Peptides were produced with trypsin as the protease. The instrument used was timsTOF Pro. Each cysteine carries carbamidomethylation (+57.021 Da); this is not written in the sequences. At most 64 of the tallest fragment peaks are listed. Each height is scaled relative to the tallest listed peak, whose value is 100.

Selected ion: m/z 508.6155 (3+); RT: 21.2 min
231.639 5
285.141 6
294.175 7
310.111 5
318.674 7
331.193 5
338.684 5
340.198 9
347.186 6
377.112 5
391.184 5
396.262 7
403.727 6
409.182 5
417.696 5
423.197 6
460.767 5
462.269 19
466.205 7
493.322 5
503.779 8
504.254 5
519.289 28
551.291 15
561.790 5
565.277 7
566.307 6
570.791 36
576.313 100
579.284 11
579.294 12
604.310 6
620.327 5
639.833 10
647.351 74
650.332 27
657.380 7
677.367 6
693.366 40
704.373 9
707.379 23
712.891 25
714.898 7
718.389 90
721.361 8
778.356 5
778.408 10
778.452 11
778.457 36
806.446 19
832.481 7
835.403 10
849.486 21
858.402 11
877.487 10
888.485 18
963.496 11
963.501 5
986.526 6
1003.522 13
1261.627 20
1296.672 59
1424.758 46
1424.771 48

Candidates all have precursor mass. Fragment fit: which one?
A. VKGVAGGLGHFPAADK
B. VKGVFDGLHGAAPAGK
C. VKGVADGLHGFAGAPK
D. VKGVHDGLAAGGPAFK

Choose D, VKGVHDGLAAGGPAFK. Count the b and y ions that match: 5 for A, 5 for B, 7 for C and 19 for D.

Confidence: 99%
Matched peaks:
* 231.64 = y4++
* 310.11 = internal-HDG
* 318.67 = b6++
* 347.19 = b7++
* 403.73 = b8++
* 409.18 = internal-GVHD
* 423.20 = internal-HDGL
* 462.27 = y4
* 519.29 = y5
* 561.79 = y12-H2O++
* 570.79 = y12++
* 576.31 = y6
* 620.33 = y13++
* 639.83 = y14-H2O++
* 647.35 = y7
* 693.37 = b7
* 704.37 = y15-NH3++
* 712.89 = y15++
* 718.39 = y8
* 778.46 = a8
* 806.45 = b8
* 849.49 = a9
* 877.49 = b9
* 888.49 = y10
* 1003.52 = y11
* 1296.67 = y14
* 1424.77 = y15